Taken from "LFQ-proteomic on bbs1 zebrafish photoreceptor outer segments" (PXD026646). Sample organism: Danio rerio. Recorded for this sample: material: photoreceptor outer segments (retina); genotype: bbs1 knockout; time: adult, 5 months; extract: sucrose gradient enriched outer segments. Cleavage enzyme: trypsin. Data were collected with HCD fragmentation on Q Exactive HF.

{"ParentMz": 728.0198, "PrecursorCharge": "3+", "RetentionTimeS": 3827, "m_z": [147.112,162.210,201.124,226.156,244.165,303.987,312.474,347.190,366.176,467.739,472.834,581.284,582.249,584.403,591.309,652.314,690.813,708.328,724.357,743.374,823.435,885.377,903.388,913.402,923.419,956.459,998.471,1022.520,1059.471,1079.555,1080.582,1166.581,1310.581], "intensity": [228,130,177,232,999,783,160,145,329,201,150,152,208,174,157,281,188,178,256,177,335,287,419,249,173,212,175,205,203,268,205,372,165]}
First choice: DLHESSFSLSGAQVDDHIPK
Confidence: 0.99
Modified residues: none | Chemical formula: C94H144N26O34 | Calculated monoisotopic mass: 2181.0338 Da | Intensity explained: 58% | Source protein: Collapsin response mediator protein 5.2 (dpysl5b, Q52PJ8) | Residues: 531-550 | Order not shown by the fragments: D1-H3, E4-S5, S6-S8, A12-Q13, D15-H17
What each peak is: y1 +K (147.112); y2 +P (244.165); y6 (724.357); y7 +V (823.435); y9 +AQ (1022.520); y10 +G (1079.555); y11 +S (1166.581); b3 +DLH (366.176); b5 +ES (582.249); b8 +SFS (903.388); b17²⁺ (913.402); y2-H2O (226.156); y8-NH3²⁺ (467.739); b8-H2O (885.377); b9-H2O (998.471); a2 (201.124)